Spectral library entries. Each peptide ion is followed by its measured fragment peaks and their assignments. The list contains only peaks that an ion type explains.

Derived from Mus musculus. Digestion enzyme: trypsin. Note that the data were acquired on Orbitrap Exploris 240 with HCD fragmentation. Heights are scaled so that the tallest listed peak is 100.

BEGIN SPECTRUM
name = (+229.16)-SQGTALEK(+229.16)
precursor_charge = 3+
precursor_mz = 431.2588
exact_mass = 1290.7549
1) 230.169 [52] tag ion
2) 244.157 [5] y2-18^2+
3) 317.202 [12] b1
4) 343.194 [5] int(GTAL)
5) 376.275 [93] y1
6) 445.261 [15] b2
7) 487.308 [21] y2-18
8) 502.282 [28] b3
9) 505.318 [100] y2
10) 575.331 [48] a4
11) 585.319 [30] b4-18
12) 603.329 [47] b4
13) 618.402 [30] y3
14) 646.373 [18] a5
15) 656.355 [11] b5-18
16) 674.366 [48] b5
17) 689.439 [13] y4
END SPECTRUM
Posterior probability: 0.99

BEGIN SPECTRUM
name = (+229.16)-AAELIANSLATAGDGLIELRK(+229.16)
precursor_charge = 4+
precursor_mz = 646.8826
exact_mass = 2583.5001
1) 145.097 [4] int(AT-28)
2) 155.081 [3] int(AT-18)
3) 173.092 [4] int(AT)
4) 173.128 [6] int(SL-28)
5) 184.071 [7] int(NS-18)
6) 185.128 [3] int(IA)
7) 186.087 [8] int(AN)
8) 201.123 [5] int(SL)
9) 202.082 [8] int(NS)
10) 230.170 [21] tag ion
11) 255.108 [12] int(ANS-18)
12) 273.119 [6] int(ANS)
13) 315.166 [3] int(NSL)
14) 323.234 [11] y3^2+
15) 343.161 [3] int(GDGL)
16) 372.244 [3] b2
17) 376.275 [21] y1
18) 444.297 [3] y5^2+
19) 473.292 [3] a3
20) 501.287 [42] b3
21) 515.350 [4] y2-17
22) 529.350 [65] y7^2+
23) 586.375 [6] a4
24) 586.863 [6] y8^2+
25) 614.370 [100] b4
26) 628.434 [4] y3-17
27) 650.892 [34] y10^2+
28) 692.909 [3] y11-17^2+
29) 699.459 [5] a5
30) 701.416 [55] y11^2+
31) 727.454 [63] b5
32) 727.929 [14] y12-18^2+
33) 736.934 [67] y12^2+
34) 757.476 [8] y4-17
35) 774.502 [4] y4
36) 784.473 [3] y13-18^2+
37) 793.476 [11] y13^2+
38) 793.978 [14] y13^2+ M+1
39) 798.491 [38] b6
40) 836.991 [7] y14^2+
41) 870.562 [5] y5-17
42) 885.509 [3] y15-17^2+
43) 887.590 [5] y5
44) 894.015 [3] y15^2+
45) 894.515 [5] b7-18
46) 912.533 [9] b7
47) 981.555 [18] b8-18
48) 999.565 [10] b8
49) 1057.696 [4] y7
50) 1229.741 [6] y9
51) 1300.777 [3] y10
END SPECTRUM
Posterior probability: 0.99

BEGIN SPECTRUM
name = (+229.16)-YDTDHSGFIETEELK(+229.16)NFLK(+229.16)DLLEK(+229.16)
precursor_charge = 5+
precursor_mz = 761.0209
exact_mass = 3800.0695
1) 110.071 [94] imm. H
2) 120.080 [11] imm. F
3) 225.098 [5] int(HS)
4) 230.170 [22] tag ion
5) 292.128 [4] int(SGF)
6) 376.275 [11] y1
7) 422.195 [5] b5-18^2+
8) 431.200 [37] b5^2+
9) 465.710 [10] b6-18^2+
10) 474.715 [24] b6^2+
11) 494.221 [28] b7-18^2+
12) 503.226 [30] b7^2+
13) 505.317 [9] y2
14) 508.259 [16] b2
15) 567.755 [7] b8-18^2+
16) 576.760 [24] b8^2+
17) 602.388 [4] y6^2+
18) 609.306 [4] b3
19) 618.401 [8] y3
20) 633.302 [7] b9^2+
21) 658.930 [5] y7^2+
22) 683.439 [8] y11^3+
23) 697.823 [6] b10^2+
24) 724.333 [100] b4
25) 726.453 [7] y12^3+
26) 731.485 [16] y4
27) 757.418 [18] parent-18^5+
28) 757.618 [37] parent-17^5+
29) 757.818 [35] parent-17^5+ M+1
30) 758.019 [24] parent-17^5+ M+2
31) 758.219 [8] parent-17^5+ M+3
32) 769.467 [7] y13^3+
33) 789.485 [8] y9^2+
34) 803.150 [21] y14^3+
35) 846.164 [39] y15^3+
36) 861.392 [8] b5
37) 883.859 [32] y16^3+
38) 932.882 [12] y17^3+
39) 951.889 [42] y18^3+
40) 968.114 [4] y10^2+
41) 980.899 [32] y19^3+
42) 1203.771 [3] y6
43) 1204.221 [4] y14^2+
44) 1268.743 [4] y15^2+
END SPECTRUM
Posterior probability: 0.99